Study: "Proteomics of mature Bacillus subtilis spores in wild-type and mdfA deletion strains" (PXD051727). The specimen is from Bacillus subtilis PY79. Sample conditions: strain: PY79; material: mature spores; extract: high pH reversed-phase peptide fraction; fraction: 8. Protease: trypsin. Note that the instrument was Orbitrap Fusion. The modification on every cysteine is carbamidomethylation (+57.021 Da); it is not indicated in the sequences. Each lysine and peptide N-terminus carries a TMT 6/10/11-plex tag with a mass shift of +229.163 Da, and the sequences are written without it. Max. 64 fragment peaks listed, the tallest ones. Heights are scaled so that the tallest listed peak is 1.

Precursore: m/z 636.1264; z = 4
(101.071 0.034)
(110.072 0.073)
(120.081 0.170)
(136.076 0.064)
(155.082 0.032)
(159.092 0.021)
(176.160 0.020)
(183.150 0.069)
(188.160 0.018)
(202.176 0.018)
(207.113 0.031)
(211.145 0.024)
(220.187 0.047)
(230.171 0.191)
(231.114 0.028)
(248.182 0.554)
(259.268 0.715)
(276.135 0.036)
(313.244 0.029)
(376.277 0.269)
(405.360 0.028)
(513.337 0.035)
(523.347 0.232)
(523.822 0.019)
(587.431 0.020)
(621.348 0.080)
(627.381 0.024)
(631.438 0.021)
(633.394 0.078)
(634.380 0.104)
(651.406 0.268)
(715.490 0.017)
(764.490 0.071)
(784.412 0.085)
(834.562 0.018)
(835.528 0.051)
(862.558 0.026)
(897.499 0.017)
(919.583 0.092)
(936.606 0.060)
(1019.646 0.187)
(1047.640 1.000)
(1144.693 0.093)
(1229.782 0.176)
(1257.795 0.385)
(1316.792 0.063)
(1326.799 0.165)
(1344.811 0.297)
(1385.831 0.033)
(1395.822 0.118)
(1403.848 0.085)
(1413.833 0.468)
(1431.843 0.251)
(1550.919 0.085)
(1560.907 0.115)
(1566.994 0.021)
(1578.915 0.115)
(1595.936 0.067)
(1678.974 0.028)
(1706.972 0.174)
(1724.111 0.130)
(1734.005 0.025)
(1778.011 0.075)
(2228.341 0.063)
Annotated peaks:
376.277: y1
523.347: y2
651.406: y3
764.490: y4
835.528: y5
587.431: b1
715.490: b2
862.558: b3
919.583: b4
1047.640: b5
1144.693: b6
1344.811: b8
1431.843: b9
1578.915: b10
1706.972: b11
1778.011: b12
633.394: y3-H2O
634.380: y3-NH3
1326.799: b8-H2O
1413.833: b9-H2O
1560.907: b10-H2O
834.562: a3
1019.646: a5
1403.848: a9
1550.919: a10
1678.974: a11
183.150: int PI-CO
211.145: int PI
276.135: int QF
101.071: imm(Q)
120.081: imm(F)
230.171: cleaved tag
Sequence: KQFGQPISSFQAIQFK
How sure: 99%
Mods: only the fixed ones
Precursor error: +1.6 ppm
Explained intensity: 61%
Bond coverage: 14 of 15
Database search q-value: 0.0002
Organism: Bacillus subtilis
Order not shown by the fragments: I7-S8